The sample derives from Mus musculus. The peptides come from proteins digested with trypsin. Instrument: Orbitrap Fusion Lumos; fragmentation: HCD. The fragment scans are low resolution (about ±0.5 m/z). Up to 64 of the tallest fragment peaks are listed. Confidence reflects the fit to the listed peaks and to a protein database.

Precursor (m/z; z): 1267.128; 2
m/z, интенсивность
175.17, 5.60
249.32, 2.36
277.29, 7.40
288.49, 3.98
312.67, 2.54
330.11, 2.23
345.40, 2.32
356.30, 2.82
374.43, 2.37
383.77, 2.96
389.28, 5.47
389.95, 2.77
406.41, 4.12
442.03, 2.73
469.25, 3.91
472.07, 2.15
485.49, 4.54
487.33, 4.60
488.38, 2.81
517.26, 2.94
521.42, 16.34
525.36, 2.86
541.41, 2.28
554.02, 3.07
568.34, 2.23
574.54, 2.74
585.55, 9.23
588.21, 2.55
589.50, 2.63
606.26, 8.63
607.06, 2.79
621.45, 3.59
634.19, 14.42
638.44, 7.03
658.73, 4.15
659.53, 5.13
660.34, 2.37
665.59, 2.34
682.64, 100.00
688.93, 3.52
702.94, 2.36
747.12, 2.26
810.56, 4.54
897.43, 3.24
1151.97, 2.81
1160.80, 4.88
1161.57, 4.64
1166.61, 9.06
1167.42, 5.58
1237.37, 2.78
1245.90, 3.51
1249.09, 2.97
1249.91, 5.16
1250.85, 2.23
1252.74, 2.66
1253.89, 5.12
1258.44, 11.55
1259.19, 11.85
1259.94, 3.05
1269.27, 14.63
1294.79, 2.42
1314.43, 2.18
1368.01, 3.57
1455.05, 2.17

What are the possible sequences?
FEEDIINSMSNSPATSKPPVTLR, 99%

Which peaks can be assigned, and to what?
y1	175.17
a2	249.32
b2	277.29
y2	288.49
b3	406.41
b4	521.42
y5	585.55
a5	606.26
b5	634.19
y6-NH3	665.59
y6	682.64
y7	810.56
b10	1166.61
b10 13C	1167.42
a11	1252.74
y12	1253.89
p-H2O 2+	1258.44
y13	1368.01
y14	1455.05

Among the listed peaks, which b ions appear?
b2, b3, b4, b5 and b10.

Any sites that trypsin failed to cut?
None were missed.

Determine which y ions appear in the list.
y1, y2, y5, y6, y7, y12, y13 and y14.